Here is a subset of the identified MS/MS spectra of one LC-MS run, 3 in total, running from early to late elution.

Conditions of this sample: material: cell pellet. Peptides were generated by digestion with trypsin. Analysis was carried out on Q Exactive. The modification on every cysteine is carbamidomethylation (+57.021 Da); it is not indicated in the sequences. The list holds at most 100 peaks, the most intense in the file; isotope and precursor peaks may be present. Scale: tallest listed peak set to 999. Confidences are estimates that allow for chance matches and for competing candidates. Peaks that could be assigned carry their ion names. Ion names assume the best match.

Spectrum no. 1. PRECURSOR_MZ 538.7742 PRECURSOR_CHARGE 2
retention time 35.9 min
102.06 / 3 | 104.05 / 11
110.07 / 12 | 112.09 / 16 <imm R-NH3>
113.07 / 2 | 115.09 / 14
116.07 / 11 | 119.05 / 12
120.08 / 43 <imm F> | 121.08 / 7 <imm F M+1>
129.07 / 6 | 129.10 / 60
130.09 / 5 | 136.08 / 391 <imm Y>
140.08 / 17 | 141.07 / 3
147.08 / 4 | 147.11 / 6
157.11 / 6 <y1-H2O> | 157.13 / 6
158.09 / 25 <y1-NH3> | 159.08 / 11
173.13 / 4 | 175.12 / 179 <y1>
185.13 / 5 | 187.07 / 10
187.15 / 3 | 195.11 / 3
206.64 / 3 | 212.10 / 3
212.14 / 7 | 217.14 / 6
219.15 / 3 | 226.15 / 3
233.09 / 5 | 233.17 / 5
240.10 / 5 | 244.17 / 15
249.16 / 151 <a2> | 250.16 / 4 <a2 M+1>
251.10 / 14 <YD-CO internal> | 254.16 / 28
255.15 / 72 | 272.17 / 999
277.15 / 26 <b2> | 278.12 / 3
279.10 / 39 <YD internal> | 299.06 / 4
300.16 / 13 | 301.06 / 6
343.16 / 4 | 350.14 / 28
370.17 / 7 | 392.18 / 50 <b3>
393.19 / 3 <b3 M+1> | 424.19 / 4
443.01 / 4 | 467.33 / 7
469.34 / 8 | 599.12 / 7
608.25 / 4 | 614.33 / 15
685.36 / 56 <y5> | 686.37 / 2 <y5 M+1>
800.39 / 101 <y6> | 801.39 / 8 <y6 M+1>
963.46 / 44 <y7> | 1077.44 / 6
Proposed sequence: IYDIVFER with a sodium ion in place of a proton (+21.982 Da) (unlocalised) - fairly confident

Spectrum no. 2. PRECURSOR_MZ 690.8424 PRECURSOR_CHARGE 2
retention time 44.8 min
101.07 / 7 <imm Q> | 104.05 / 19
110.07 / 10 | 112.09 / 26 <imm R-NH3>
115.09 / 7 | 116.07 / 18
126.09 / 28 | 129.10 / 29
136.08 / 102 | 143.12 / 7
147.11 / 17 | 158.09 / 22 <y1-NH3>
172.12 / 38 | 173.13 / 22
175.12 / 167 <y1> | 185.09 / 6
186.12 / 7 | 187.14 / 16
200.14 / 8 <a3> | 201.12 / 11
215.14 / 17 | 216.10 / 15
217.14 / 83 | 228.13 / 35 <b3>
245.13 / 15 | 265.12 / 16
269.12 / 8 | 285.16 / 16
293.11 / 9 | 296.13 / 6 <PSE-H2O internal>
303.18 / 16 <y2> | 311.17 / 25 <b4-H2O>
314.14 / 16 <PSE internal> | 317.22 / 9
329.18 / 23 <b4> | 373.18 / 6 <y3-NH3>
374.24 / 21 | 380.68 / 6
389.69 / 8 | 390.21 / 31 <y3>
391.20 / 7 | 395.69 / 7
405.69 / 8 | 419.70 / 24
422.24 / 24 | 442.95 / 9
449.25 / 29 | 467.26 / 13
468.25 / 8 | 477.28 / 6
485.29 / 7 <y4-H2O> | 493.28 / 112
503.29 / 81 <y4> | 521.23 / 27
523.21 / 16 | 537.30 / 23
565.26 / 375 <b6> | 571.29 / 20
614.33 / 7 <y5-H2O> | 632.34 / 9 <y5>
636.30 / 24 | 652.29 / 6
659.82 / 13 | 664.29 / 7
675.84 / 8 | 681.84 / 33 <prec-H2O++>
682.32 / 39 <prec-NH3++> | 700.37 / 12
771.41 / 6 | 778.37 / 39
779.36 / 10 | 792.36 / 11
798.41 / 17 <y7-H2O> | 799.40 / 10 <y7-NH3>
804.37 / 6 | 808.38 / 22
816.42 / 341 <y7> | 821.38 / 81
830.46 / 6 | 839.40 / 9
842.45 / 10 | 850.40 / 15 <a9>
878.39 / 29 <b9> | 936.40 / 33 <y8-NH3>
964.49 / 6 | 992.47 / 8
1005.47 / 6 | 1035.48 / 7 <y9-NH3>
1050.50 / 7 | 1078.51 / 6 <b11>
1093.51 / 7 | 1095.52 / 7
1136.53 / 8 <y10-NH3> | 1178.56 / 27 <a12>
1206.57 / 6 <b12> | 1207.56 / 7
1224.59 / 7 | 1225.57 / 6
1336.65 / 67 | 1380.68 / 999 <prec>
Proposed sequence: GGITVDPSELSQR with a sodium ion in place of a proton (+21.982 Da); the site is not settled - fairly confident

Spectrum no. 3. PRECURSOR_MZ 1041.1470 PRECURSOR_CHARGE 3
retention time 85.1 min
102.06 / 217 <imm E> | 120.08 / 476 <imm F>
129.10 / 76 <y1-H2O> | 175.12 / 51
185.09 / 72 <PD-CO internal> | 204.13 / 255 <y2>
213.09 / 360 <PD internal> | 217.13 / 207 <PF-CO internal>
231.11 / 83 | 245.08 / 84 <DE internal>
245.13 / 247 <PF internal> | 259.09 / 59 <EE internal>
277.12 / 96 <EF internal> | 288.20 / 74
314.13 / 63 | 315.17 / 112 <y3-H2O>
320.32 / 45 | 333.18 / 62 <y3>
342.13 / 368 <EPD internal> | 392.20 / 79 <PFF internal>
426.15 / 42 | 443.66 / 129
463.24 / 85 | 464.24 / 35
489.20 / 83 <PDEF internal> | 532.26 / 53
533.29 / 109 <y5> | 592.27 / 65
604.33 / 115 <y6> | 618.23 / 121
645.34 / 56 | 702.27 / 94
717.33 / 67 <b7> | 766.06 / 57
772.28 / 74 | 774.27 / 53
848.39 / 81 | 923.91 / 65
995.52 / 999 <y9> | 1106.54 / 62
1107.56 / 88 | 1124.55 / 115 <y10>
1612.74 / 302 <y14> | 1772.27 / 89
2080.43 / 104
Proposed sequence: IAFGCPAM(ox)GSEELEPDEFEPFFASIEGK isolated at M+1 - fairly confident
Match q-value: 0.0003 | Stretches of unproven order: I1-A7, M8-E14, P15-F18, P20-F22, S24-I25, G27-K28